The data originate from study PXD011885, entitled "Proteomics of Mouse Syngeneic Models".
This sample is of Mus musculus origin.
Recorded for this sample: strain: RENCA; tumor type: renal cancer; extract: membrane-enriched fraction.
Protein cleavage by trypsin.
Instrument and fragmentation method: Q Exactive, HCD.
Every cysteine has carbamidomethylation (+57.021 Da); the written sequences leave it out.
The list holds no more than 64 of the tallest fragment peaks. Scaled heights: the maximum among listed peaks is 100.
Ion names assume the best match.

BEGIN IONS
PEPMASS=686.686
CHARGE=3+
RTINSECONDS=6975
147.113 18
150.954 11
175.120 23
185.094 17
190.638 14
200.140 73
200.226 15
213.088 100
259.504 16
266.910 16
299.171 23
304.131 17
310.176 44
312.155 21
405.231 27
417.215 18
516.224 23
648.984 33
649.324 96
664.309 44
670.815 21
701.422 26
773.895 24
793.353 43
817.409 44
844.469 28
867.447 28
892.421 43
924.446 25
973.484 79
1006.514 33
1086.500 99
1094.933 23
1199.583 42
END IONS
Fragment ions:
175.120,y1
312.155,internal PDV
405.231,y3
664.309,y6
773.895,y14 2+
793.353,y7
817.409,y15 2+
892.421,y8
924.446,y17 2+
1086.500,y10
1199.583,y11
Rank 1: IPDVSSFLLGHVEGSDMVR, probability 99%
Cleavages seen: 10 of 18
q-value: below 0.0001
Protein match: Protein O-mannose kinase (Pomk, Q3TUA9)
Location: 284-302
Taxon: Mus musculus
Observed mass: 2057.036 Da